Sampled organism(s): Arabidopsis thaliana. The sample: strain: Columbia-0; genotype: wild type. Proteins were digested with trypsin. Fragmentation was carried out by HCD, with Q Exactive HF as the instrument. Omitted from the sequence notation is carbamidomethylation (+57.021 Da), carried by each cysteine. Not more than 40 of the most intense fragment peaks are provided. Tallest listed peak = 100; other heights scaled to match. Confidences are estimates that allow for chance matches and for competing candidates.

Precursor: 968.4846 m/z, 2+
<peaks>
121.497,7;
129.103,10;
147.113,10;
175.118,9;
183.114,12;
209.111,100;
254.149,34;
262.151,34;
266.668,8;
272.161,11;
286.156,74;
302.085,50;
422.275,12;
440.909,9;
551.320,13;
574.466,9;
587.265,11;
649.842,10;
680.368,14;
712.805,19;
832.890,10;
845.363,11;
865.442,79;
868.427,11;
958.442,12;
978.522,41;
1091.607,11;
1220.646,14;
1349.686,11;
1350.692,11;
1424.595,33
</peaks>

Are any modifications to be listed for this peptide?
No, none to report.

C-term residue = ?
Lysine, written K.

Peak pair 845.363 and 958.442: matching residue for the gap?
The match is leucine or isoleucine (L/I): gap 113.079, residue mass 113.084.

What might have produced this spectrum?
VTAADEEEILGQEEFKK
P(correct): 99%

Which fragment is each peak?
y1 at 147.113; y3 at 422.275; y4 at 551.320; y5 at 680.368; y7 at 865.442; y8 at 978.522; y9 at 1091.607; y10 at 1220.646; y11 at 1349.686; y14^2 at 832.890; y15^2 at 868.427; b3 at 272.161; b6 at 587.265; b8 at 845.363; b9 at 958.442; y1-H2O at 129.103; b2-H2O at 183.114; b3-H2O at 254.149; y11 M+1 at 1350.692

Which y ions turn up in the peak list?
y1, y3, y4, y5, y7, y8, y9, y10, y11, y14 and y15.

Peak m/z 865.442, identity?
The ion y7 gives the peak at m/z 865.442; it corresponds to the last 7 residues (GQEEFKK), charge 1+.

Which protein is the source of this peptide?
(thale cress) hypothetical protein (At2g43540, A0A178W2N0), residues 89 to 105.

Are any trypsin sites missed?
The number of missed sites is 1: after K16.